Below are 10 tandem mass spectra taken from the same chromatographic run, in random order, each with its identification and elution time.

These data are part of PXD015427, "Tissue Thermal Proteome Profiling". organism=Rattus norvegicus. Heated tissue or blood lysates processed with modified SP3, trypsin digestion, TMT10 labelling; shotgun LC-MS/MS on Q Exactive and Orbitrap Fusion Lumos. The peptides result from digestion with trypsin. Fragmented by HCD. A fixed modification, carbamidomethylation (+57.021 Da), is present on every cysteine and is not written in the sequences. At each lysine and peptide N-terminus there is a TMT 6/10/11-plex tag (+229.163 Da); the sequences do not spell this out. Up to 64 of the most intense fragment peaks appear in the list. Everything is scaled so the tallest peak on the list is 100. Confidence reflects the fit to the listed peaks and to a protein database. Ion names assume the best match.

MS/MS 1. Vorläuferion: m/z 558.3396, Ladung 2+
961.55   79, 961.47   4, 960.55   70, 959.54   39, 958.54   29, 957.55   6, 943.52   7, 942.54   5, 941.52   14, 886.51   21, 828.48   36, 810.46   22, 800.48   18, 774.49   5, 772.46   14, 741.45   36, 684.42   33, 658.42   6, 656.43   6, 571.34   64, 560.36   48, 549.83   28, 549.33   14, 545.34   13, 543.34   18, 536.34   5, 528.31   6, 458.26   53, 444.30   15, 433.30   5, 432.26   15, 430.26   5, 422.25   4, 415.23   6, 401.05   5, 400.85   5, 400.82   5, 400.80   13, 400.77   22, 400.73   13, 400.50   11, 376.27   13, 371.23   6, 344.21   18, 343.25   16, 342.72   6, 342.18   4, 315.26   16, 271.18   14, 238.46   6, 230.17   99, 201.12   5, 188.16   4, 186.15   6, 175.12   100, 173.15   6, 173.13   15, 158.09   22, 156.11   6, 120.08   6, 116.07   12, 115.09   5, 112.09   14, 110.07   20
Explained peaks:
- 175.12: y1
- 432.26: y4
- 545.34: y5
- 658.42: y6
- 772.46: y7
- 344.21: b1
- 458.26: b2
- 571.34: b3
- 684.42: b4
- 741.45: b5
- 828.48: b6
- 158.09: y1-NH3
- 271.18: y2-NH3
- 415.23: y4-NH3
- 528.31: y5-NH3
- 810.46: b6-H2O
- 430.26: a2
- 543.34: a3
- 656.43: a4
- 800.48: a6
- 549.33: precursor-H2O 2+
- 549.83: precursor-NH3 2+
- 173.13: int SL-CO
- 201.12: int SL
- 371.23: int LLGS
- 112.09: immonium R-NH3
- 230.17: tag ion
Best hit: NNLLGSLR
Probability correct: 99%
RT (min): 44.4

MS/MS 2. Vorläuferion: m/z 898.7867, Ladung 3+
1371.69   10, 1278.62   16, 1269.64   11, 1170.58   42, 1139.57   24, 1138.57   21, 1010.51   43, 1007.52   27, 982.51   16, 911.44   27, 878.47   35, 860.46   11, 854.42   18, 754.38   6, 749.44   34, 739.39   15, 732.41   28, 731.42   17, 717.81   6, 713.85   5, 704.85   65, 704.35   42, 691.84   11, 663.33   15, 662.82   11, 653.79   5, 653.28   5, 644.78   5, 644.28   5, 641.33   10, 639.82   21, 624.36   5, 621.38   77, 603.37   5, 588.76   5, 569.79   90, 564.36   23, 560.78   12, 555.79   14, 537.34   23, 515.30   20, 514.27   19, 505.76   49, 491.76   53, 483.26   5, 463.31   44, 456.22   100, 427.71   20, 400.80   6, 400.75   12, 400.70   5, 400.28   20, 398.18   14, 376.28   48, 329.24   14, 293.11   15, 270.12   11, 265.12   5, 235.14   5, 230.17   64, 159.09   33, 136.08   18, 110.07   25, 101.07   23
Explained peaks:
- 376.28: y1
- 463.31: y2
- 564.36: y3
- 621.38: y4
- 749.44: y5
- 878.47: y6
- 1007.52: y7
- 1170.58: y8
- 1269.64: y9
- 329.24: b1
- 400.28: b2
- 537.34: b3
- 624.36: b4
- 739.39: b5
- 854.42: b6
- 427.71: b6 2+
- 911.44: b7
- 456.22: b7 2+
- 1010.51: b8
- 505.76: b8 2+
- 1138.57: b9
- 569.79: b9 2+
- 662.82: b10 2+
- 603.37: y4-H2O
- 731.42: y5-H2O
- 732.41: y5-NH3
- 860.46: y6-H2O
- 560.78: b9-H2O 2+
- 704.35: b11-H2O 2+
- 982.51: a8
- 265.12: int YE-CO
- 293.11: int YE
- 101.07: immonium Q
- 110.07: immonium H
- 136.08: immonium Y
- 159.09: immonium W
- 230.17: tag ion
- 663.33: b10 2+ 13C
- 704.85: b11-H2O 2+ 13C
- 1139.57: b9 13C
Best hit: VAHSDDGVQWTVYEEQGTSK
Probability correct: 99%
RT (min): 40.9

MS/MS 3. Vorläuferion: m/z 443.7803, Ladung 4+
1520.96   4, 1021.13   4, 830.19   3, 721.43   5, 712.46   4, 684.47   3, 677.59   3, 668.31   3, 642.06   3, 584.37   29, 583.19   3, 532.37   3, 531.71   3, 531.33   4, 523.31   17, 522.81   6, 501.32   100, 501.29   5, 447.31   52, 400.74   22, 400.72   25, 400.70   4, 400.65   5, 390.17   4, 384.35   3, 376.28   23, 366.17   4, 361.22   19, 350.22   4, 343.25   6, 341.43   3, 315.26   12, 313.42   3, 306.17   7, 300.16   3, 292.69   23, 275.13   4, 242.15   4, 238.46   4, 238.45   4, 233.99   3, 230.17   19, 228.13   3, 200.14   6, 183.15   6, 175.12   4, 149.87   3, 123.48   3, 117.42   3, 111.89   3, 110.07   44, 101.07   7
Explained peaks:
- 376.28: y1
- 447.31: y2
- 584.37: y3
- 292.69: y3 2+
- 721.43: y4
- 361.22: y4 2+
- 531.33: y7 2+
- 343.25: b1
- 501.32: b3
- 522.81: y7-NH3 2+
- 315.26: a1
- 200.14: int QV-CO
- 228.13: int QV
- 242.15: int IQ
- 275.13: int HH
- 350.22: int VIH
- 101.07: immonium Q
- 110.07: immonium H
- 230.17: tag ion
Best hit: LTGPIQVIHHAK
Probability correct: 99%
RT (min): 41.2

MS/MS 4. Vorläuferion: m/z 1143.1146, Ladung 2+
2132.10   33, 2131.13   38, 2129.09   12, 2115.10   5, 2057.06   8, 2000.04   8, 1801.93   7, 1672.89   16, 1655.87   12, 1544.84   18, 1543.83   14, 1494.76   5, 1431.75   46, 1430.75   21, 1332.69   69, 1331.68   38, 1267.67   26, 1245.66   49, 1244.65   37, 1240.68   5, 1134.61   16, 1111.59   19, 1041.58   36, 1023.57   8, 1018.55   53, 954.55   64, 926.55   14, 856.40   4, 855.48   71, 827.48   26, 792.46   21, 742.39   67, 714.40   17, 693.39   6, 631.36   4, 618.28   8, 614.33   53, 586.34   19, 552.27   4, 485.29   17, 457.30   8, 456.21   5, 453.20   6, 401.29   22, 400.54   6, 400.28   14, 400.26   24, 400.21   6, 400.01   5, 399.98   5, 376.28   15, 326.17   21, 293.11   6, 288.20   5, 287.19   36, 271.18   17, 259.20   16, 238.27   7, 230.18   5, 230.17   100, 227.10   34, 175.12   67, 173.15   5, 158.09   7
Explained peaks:
- 175.12: y1
- 288.20: y2
- 401.29: y3
- 693.39: y5
- 792.46: y6
- 1018.55: y8
- 1244.65: y10
- 1331.68: y11
- 1430.75: y12
- 1543.83: y13
- 287.19: b1
- 485.29: b3
- 614.33: b4
- 742.39: b5
- 855.48: b6
- 954.55: b7
- 1041.58: b8
- 1267.67: b10
- 158.09: y1-NH3
- 271.18: y2-NH3
- 1023.57: b8-H2O
- 259.20: a1
- 457.30: a3
- 586.34: a4
- 714.40: a5
- 827.48: a6
- 926.55: a7
- 1134.61: precursor-NH3 2+
- 227.10: int PE
- 293.11: int YE
- 326.17: int PEV
- 453.20: int PEPE
- 456.21: int PTEQ
- 618.28: int PEVYE
- 230.17: tag ion
- 1245.66: y10 13C
- 1544.84: y13 13C
Best hit: GPTEQLVSPEPEVYEILR
Probability correct: 99%
RT (min): 60.2

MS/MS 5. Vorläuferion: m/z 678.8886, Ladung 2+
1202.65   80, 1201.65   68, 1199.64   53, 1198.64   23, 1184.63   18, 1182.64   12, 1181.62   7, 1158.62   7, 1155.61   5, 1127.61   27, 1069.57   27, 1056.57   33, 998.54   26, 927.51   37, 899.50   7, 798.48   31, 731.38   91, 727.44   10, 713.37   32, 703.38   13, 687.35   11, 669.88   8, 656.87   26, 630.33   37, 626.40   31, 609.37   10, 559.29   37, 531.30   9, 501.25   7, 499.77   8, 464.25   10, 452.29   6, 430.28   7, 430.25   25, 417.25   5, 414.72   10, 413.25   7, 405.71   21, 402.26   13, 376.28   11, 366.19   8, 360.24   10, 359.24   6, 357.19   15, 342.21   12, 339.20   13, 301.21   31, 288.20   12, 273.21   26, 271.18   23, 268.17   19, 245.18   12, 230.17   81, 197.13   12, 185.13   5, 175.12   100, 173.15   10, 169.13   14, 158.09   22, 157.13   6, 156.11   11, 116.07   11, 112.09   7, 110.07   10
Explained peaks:
- 175.12: y1
- 288.20: y2
- 359.24: y3
- 430.28: y4
- 626.40: y6
- 727.44: y7
- 798.48: y8
- 1056.57: y10
- 301.21: b1
- 430.25: b2
- 559.29: b3
- 630.33: b4
- 731.38: b5
- 998.54: b8
- 1069.57: b9
- 158.09: y1-NH3
- 271.18: y2-NH3
- 342.21: y3-NH3
- 413.25: y4-NH3
- 609.37: y6-NH3
- 713.37: b5-H2O
- 273.21: a1
- 402.26: a2
- 531.30: a3
- 703.38: a5
- 669.88: precursor-H2O 2+
- 157.13: int AL-CO
- 169.13: int PV-CO
- 185.13: int AL
- 197.13: int PV
- 268.17: int PVA
- 339.20: int PVAA
- 452.29: int PVAAL
- 112.09: immonium R-NH3
- 230.17: tag ion
Best hit: AEEATPVAALR
Probability correct: 99%
RT (min): 37.3

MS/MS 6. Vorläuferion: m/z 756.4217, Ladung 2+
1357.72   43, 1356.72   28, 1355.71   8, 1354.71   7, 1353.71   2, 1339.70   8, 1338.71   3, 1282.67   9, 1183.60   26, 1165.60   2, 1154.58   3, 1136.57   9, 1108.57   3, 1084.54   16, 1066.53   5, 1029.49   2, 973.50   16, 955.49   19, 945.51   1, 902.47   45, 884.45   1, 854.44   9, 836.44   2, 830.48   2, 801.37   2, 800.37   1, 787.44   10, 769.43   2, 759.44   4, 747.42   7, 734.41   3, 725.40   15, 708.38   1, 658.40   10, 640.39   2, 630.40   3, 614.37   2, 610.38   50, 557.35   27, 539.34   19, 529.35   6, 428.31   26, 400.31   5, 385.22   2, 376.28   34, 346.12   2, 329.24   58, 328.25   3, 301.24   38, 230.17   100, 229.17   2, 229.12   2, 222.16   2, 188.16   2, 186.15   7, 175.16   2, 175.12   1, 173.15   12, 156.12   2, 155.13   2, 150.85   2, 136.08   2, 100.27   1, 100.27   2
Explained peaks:
- 376.28: y1
- 539.34: y2
- 610.38: y3
- 725.40: y4
- 854.44: y5
- 955.49: y6
- 1084.54: y7
- 1183.60: y8
- 329.24: b1
- 428.31: b2
- 557.35: b3
- 658.40: b4
- 787.44: b5
- 902.47: b6
- 973.50: b7
- 1136.57: b8
- 708.38: y4-NH3
- 836.44: y5-H2O
- 1066.53: y7-H2O
- 1165.60: y8-H2O
- 640.39: b4-H2O
- 769.43: b5-H2O
- 884.45: b6-H2O
- 301.24: a1
- 400.31: a2
- 529.35: a3
- 630.40: a4
- 759.44: a5
- 945.51: a7
- 1108.57: a8
- 747.42: precursor-H2O 2+
- 229.12: int VE
- 346.12: int TED
- 136.08: immonium Y
- 230.17: tag ion
Best hit: VVETEDAYK
Probability correct: 99%
RT (min): 35.8

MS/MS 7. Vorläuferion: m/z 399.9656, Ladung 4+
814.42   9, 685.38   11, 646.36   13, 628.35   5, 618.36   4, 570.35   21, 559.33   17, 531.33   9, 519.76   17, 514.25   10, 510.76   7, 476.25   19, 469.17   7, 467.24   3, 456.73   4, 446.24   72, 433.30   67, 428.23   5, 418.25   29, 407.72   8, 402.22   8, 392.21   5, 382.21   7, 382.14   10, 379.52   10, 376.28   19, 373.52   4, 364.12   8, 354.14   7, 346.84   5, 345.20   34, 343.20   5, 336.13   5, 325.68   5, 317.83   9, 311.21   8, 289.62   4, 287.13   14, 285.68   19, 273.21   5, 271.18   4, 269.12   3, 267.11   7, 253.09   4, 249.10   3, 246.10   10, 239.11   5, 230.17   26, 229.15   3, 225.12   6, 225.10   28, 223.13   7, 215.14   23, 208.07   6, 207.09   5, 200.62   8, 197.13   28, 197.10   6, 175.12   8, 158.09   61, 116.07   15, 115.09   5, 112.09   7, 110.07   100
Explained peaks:
- 376.28: y1
- 433.30: y2
- 570.35: y3
- 285.68: y3 2+
- 685.38: y4
- 343.20: y4 2+
- 814.42: y5
- 407.72: y5 2+
- 476.25: y6 2+
- 317.83: y6 3+
- 519.76: y7 2+
- 346.84: y7 3+
- 345.20: b1
- 446.24: b2
- 559.33: b3
- 646.36: b4
- 392.21: b5 2+
- 456.73: b6 2+
- 514.25: b7 2+
- 467.24: y6-H2O 2+
- 510.76: y7-H2O 2+
- 428.23: b2-H2O
- 628.35: b4-H2O
- 418.25: a2
- 531.33: a3
- 618.36: a4
- 197.10: int SH-CO
- 197.13: int TL-H2O
- 207.09: int SH-H2O
- 215.14: int TL
- 225.10: int SH
- 239.11: int HE-CO
- 249.10: int HE-H2O
- 253.09: int DH
- 267.11: int HE
- 336.13: int SHE-H2O
- 354.14: int SHE
- 364.12: int HED-H2O
- 382.14: int HED
- 469.17: int SHED
- 110.07: immonium H
- 230.17: tag ion
Best hit: DTLSHEDHGK
Probability correct: 99%
RT (min): 17.9

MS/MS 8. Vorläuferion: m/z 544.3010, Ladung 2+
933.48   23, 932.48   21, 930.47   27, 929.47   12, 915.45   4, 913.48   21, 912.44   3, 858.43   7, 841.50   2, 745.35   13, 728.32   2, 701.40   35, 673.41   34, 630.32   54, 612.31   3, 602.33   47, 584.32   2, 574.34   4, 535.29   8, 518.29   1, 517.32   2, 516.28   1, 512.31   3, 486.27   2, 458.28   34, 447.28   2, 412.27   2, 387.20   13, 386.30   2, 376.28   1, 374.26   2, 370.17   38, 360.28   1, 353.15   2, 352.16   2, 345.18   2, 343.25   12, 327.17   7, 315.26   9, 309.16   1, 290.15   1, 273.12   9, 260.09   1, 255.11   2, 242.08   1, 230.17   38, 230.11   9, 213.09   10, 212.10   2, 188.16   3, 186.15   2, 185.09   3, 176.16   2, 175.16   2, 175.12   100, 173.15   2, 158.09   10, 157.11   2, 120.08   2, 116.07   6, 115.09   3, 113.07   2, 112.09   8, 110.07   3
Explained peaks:
- 175.12: y1
- 290.15: y2
- 387.20: y3
- 486.27: y4
- 630.32: y6
- 745.35: y7
- 343.25: b1
- 458.28: b2
- 602.33: b4
- 701.40: b5
- 913.48: b7
- 157.11: y1-H2O
- 158.09: y1-NH3
- 273.12: y2-NH3
- 370.17: y3-NH3
- 612.31: y6-H2O
- 728.32: y7-NH3
- 584.32: b4-H2O
- 315.26: a1
- 517.32: a3
- 574.34: a4
- 673.41: a5
- 185.09: int PD-CO
- 213.09: int PD
- 242.08: int DSG-H2O
- 260.09: int DSG
- 112.09: immonium R-NH3
- 230.17: tag ion
Best hit: LDSGVPDR
Probability correct: 99%
RT (min): 29.0

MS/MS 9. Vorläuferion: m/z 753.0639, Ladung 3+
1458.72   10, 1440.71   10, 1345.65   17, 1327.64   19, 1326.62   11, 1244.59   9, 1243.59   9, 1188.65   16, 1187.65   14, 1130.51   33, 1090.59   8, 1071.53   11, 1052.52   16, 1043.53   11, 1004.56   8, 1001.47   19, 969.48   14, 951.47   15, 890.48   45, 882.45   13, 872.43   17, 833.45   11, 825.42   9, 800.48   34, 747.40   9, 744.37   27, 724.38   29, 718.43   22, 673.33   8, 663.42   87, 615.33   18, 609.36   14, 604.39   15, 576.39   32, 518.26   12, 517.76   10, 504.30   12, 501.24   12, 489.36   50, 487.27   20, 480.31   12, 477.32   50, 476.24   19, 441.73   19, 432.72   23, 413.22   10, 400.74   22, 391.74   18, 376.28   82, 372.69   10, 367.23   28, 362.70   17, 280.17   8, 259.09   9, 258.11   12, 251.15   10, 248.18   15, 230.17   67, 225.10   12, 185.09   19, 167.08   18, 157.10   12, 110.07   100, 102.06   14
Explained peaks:
- 376.28: y1
- 489.36: y2
- 604.39: y3
- 718.43: y4
- 833.45: y5
- 890.48: y6
- 1090.59: y8
- 1187.65: y9
- 367.23: b1
- 480.31: b2
- 609.36: b3
- 724.38: b4
- 362.70: b4 2+
- 825.42: b5
- 413.22: b5 2+
- 882.45: b6
- 441.73: b6 2+
- 969.48: b7
- 432.72: b6-H2O 2+
- 951.47: b7-H2O
- 476.24: b7-H2O 2+
- 1052.52: b8-H2O
- 157.10: int PS-CO
- 167.08: int PS-H2O
- 185.09: int PS
- 102.06: immonium E
- 110.07: immonium H
- 230.17: tag ion
- 1188.65: y9 13C
Best hit: HLEDTGSTPSIGDNDLK
Probability correct: 99%
RT (min): 37.3

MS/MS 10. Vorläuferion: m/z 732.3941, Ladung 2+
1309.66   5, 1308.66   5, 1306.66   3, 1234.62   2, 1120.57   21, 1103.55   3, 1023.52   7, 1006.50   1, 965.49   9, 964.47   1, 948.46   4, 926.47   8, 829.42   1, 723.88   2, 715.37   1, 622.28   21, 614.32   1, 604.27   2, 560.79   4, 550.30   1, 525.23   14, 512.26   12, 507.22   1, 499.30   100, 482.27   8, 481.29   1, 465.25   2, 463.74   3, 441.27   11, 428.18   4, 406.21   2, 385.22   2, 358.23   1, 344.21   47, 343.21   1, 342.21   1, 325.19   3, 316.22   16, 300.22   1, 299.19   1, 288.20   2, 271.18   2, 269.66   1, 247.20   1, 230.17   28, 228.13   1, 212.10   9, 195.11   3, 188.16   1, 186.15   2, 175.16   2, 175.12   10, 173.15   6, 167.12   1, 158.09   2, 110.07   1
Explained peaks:
- 175.12: y1
- 288.20: y2
- 499.30: y4
- 614.32: y5
- 715.37: y6
- 829.42: y7
- 926.47: y8
- 463.74: y8 2+
- 1023.52: y9
- 512.26: y9 2+
- 1120.57: y10
- 560.79: y10 2+
- 344.21: b1
- 441.27: b2
- 965.49: b7
- 158.09: y1-NH3
- 271.18: y2-NH3
- 385.22: y3-NH3
- 481.29: y4-H2O
- 482.27: y4-NH3
- 406.21: y7-H2O 2+
- 1006.50: y9-NH3
- 1103.55: y10-NH3
- 948.46: b7-NH3
- 316.22: a1
- 723.88: precursor-NH3 2+
- 167.12: int PP-CO
- 195.11: int PP
- 212.10: int PN
- 228.13: int NL
- 325.19: int PNL
- 428.18: int PNTD
- 525.23: int PPNTD
- 622.28: int PPPNTD
- 230.17: tag ion
Best hit: NPPPNTDPNLR
Probability correct: 99%
RT (min): 24.2